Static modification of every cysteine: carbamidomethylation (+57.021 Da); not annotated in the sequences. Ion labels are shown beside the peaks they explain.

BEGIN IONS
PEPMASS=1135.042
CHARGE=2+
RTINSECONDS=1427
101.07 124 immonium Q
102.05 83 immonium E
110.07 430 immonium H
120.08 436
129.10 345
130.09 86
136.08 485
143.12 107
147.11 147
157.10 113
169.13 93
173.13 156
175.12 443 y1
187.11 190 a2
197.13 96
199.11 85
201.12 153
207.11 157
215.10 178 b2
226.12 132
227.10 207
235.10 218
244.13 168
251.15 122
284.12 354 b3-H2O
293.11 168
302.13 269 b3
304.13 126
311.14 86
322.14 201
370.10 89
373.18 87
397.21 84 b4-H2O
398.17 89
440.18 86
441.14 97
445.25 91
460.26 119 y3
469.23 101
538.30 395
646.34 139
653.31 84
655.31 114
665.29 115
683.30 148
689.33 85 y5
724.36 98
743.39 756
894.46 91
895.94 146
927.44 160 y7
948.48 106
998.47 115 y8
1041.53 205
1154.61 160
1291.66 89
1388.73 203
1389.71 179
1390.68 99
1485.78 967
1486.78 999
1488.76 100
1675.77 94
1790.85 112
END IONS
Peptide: DVSLPEIEQM(ox)LATHNDWVR (very likely, 90%)
Modified residues: oxidation on M10
Chemical formula: C98H153N27O33S
Monoisotopic mass: 2268.0845 Da
Intensity explained: 21%
Backbone bonds with an ion: 7 of 18
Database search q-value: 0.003
Apparently also in the isolation window: GVSFYEVPPHLFAVADTVYR (2+, m/z 1134.08): 157.10 b2; 244.13 b3; 538.30 y4; 683.30 b6; 724.36 y6; 894.46 y8; 1041.53 y9; 1154.61 y10; 1388.73 y12; 1485.78 y13

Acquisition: enzyme=trypsin. The instrument was Q Exactive HF, and the fragmentation method was HCD.